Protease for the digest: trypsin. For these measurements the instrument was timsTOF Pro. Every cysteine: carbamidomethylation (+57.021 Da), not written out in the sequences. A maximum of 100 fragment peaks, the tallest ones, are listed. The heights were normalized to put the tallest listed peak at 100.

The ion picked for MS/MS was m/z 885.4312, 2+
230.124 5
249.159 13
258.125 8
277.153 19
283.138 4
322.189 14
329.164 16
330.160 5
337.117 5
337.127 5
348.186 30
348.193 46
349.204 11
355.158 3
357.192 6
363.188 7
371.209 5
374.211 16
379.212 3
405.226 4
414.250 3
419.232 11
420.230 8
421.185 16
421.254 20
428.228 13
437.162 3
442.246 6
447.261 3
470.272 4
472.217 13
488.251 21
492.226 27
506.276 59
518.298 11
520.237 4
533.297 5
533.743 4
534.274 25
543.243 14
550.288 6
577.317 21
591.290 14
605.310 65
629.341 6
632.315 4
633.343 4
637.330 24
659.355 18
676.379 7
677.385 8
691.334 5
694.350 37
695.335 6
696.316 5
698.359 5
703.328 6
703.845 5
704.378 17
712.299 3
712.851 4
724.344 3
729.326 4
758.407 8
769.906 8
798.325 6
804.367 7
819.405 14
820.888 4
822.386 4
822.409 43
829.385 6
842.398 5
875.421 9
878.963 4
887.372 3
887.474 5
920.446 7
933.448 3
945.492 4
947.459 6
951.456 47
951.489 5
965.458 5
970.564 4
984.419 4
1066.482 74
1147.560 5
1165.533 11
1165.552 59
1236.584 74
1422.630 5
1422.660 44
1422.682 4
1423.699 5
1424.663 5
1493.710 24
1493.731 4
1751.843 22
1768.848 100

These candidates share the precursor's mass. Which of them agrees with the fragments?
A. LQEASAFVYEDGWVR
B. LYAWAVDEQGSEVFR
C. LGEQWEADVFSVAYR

LYAWAVDEQGSEVFR, candidate B. b and y ions matched: 1 for A, 18 for B and 0 for C.

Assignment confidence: firm
Explained peaks:
| m/z | ion |
|---|---|
| 1236.584 | y11 |
| 1066.482 | y9 |
| 605.310 | b5 |
| 1165.552 | y10 |
| 506.276 | a4 |
| 951.456 | y8 |
| 348.193 | b3 |
| 1422.660 | y12 |
| 822.409 | y7 |
| 694.350 | y6 |
| 492.226 | int(YAWA) |
| 534.274 | b4 |
| 637.330 | y5 |
| 1493.710 | y13 |
| 577.317 | a5 |
| 421.254 | y3 |
| 277.153 | b2 |
| 704.378 | b6 |
| 329.164 | int(AWA) |
| 421.185 | int(YAW) |
| 322.189 | y2 |
| 819.405 | b7 |
| 428.228 | int(AWAV) |
| 249.159 | a2 |
| 472.217 | int(WAVD) |
| 258.125 | int(AW) |
| 676.379 | a6 |
| 703.328 | y12-NH3++ |
| 357.192 | int(WAV) |
| 1147.560 | y10-H2O |
| 533.743 | y9++ |
| 933.448 | y8-H2O |